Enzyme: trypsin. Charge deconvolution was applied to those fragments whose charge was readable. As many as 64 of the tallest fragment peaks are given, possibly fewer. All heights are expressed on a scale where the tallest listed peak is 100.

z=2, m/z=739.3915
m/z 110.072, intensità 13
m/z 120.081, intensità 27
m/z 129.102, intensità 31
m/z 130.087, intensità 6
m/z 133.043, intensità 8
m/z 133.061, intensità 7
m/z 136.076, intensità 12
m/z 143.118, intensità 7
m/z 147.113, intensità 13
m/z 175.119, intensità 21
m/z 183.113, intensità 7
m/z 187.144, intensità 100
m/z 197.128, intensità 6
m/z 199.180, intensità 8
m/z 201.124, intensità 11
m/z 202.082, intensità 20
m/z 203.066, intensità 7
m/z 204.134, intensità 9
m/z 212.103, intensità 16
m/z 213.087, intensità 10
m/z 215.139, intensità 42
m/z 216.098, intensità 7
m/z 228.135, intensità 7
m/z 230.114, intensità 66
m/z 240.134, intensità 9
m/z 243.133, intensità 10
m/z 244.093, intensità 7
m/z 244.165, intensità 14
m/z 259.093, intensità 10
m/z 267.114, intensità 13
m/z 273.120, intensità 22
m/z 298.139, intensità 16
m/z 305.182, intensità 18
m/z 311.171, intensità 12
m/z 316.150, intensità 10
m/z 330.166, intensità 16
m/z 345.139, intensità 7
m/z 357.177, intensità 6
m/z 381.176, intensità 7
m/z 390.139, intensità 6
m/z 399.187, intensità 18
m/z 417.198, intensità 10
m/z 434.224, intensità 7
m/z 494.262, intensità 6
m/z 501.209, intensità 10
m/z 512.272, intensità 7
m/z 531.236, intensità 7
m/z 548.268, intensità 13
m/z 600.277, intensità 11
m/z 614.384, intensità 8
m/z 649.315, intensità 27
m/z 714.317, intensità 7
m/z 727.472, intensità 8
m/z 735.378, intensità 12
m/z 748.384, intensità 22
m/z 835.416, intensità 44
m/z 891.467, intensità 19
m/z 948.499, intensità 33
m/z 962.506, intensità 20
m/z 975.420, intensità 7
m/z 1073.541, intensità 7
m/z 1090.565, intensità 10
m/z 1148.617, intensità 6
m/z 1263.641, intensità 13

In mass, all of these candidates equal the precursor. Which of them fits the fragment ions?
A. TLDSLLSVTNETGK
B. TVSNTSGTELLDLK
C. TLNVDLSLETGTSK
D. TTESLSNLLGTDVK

Answer: A

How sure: near certain
Peak labels: {"187.144": "a2", "835.416": "y8", "215.139": "b2", "948.499": "y9", "129.102": "y1-H2O", "649.315": "y6", "748.384": "y7", "305.182": "y3", "399.187": "b4-H2O", "330.166": "b3", "298.139": "int LDS-H2O", "1263.641": "y12", "147.113": "y1", "548.268": "y5", "201.124": "int SL", "417.198": "b4", "316.150": "int LDS", "204.134": "y2", "203.066": "int DS", "531.236": "y5-NH3", "434.224": "y4", "244.093": "int NE", "512.272": "b5-H2O", "345.139": "int TNE", "183.113": "int SL-H2O", "216.098": "int TN", "130.087": "y1-NH3", "197.128": "b2-H2O", "1148.617": "y11"}